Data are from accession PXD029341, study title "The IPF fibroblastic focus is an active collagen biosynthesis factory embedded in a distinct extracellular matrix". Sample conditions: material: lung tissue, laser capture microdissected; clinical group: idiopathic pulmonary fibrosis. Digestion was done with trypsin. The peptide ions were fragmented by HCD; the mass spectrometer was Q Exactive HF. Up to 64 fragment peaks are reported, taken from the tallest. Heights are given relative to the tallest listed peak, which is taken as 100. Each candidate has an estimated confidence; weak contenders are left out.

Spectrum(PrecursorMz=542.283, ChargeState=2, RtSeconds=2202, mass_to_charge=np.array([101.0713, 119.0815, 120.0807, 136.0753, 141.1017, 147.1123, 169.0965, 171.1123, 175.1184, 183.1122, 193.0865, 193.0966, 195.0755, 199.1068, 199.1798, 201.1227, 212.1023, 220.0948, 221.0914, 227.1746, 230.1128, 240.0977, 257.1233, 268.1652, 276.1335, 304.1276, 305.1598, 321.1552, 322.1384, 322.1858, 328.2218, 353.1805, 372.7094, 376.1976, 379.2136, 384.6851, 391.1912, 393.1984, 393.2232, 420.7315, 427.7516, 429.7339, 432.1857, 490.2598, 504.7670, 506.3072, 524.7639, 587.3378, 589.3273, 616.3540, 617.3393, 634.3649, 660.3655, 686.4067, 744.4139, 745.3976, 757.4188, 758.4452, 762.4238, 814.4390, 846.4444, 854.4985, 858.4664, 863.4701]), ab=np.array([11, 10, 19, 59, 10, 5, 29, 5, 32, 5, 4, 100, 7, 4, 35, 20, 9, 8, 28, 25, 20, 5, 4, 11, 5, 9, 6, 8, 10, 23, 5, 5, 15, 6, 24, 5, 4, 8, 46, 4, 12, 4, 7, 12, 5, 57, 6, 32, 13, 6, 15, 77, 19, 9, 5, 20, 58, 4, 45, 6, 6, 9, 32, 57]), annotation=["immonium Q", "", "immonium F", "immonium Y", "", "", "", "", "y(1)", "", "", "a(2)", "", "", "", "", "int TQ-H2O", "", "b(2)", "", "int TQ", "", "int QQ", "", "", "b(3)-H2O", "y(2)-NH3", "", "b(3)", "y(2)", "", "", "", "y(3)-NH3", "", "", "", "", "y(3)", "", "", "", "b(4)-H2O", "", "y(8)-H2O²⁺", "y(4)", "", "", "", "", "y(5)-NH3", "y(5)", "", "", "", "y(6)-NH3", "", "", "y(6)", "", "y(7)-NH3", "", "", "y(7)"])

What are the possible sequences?
#1 GYTQQLAFR (0.99)
Likely also present: LITPAVVSER (2+), giving b(2) 227.1746, b(3) 328.2218, y(3) 391.1912, y(4) 490.2598, y(5) 589.3273, y(6) 660.3655, y(7) 757.4188, y(8) 858.4664